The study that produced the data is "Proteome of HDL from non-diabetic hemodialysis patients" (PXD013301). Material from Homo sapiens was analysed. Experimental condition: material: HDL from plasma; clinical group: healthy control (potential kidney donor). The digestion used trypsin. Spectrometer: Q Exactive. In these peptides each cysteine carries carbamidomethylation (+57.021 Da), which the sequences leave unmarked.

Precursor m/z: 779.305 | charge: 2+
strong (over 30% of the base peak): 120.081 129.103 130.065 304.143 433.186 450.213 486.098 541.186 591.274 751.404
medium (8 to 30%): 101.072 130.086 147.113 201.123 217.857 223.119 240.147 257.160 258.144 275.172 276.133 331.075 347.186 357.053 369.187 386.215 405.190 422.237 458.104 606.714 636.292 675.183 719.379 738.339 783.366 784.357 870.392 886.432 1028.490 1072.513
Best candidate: M[Oxidation]REWFSETFQK + an iron(III) ion in place of three protons (+52.911 Da) (site open)
Posterior probability: 90%
Protein: Apolipoprotein C-I (APOC1, P02654)
Location: 64-74
Taxon: Homo sapiens
Observed mass: 1556.595 Da
Peak identities:
  101.072 Q immonium
  120.081 F immonium
  129.103 y1-H2O
  130.086 y1-NH3
  147.113 y1
  240.147 b2-CH4SO
  257.160 y2-H2O
  258.144 y2-NH3
  275.172 y2
  304.143 b2
  422.237 y3
  458.104 a3
  486.098 b3
  886.432 y7
  1072.513 y8